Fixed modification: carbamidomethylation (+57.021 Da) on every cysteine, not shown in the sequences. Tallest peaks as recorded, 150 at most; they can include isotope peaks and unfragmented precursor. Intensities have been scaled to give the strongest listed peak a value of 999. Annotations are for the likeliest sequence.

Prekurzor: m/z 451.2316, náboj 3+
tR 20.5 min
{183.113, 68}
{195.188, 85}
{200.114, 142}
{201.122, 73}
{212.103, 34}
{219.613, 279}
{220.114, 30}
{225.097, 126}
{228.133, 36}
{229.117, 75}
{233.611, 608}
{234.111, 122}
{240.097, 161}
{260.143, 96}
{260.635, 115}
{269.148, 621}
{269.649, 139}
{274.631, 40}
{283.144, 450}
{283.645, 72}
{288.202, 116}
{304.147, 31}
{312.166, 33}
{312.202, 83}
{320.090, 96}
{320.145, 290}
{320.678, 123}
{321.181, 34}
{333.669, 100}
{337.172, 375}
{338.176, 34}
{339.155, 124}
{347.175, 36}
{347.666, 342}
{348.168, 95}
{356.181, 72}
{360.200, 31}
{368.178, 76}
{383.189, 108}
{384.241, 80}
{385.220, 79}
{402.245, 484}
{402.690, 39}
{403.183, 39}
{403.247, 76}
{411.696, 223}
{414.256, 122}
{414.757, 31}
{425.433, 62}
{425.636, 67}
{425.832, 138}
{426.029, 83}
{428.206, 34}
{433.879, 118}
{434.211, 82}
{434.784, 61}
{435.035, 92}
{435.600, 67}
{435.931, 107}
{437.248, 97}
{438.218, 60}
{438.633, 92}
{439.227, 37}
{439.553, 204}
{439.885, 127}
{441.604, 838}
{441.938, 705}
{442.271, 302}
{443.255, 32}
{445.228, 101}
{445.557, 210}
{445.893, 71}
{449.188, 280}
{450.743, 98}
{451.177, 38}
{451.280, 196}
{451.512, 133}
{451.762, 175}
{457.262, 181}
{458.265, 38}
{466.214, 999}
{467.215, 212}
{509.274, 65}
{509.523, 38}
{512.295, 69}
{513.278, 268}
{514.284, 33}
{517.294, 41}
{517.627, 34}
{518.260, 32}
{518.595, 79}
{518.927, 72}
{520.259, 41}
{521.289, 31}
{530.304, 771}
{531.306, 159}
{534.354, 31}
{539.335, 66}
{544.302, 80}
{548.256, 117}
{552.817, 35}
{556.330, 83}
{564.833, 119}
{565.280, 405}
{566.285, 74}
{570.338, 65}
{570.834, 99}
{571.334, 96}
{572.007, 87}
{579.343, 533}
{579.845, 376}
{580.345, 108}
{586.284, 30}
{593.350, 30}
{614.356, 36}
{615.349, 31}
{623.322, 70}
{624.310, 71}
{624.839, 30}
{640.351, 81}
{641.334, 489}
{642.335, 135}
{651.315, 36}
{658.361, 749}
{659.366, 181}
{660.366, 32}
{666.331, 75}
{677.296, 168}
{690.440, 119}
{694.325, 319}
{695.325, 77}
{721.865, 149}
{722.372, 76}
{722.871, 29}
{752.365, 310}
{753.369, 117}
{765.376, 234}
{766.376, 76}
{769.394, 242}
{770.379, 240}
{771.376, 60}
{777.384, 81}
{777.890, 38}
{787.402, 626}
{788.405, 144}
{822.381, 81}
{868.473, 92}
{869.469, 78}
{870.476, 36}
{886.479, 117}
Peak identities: 200.114 b1; 201.122 int(EV-CO); 225.097 b3-NH3 2+; 228.133 int(NI); 229.117 int(EV); 233.611 b3 2+; 234.111 b3 2+ isotope; 274.631 b4-NH3 2+; 283.144 b4 2+; 283.645 b4 2+ isotope; 288.202 y2; 320.145 b2-NH3; 337.172 b2; 338.176 b2 isotope; 339.155 b5-NH3 2+; 347.666 b5 2+; 348.168 b5 2+ isotope; 385.220 y3-NH3; 402.245 y3; 402.690 b6-H2O 2+; 403.183 b6-NH3 2+; 403.247 y3 isotope; 411.696 b6 2+; 438.218 a3; 445.228 precursor-H2O 3+; 445.557 precursor-NH3 3+; 445.893 precursor-NH3 3+ isotope; 449.188 b3-NH3; 466.214 b3; 467.215 b3 isotope; 512.295 y4-H2O; 513.278 y4-NH3; 514.284 y4-NH3 isotope; 530.304 y4; 531.306 y4 isotope; 548.256 b4-NH3; 565.280 b4; 566.285 b4 isotope; 641.334 y5-NH3; 642.335 y5-NH3 isotope; 658.361 y5; 659.366 y5 isotope; 660.366 y5 2nd isotope; 666.331 a5; 677.296 b5-NH3; 694.325 b5; 695.325 b5 isotope; 769.394 y6-H2O; 770.379 y6-NH3; 771.376 y6-NH3 isotope; 787.402 y6; 788.405 y6 isotope; 822.381 b6; 886.479 y7
ID: [+43.0058]-RHEVEQQNIR (confidence 0.99)
Modified residues: carbamylation on the N-terminus | Error: -1.7 ppm | Species: Homo sapiens | Measured neutral mass: 1350.673 Da | Residues whose order the peaks leave open: I9-R10

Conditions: The sample was obtained from Homo sapiens. Sample conditions: strain: BT-474; material: cultured breast cancer cells; extract: full proteome, hydrophilic strong anion exchange fractionation; fraction: 5. Protease for the digest: trypsin. Fragmentation technique: HCD.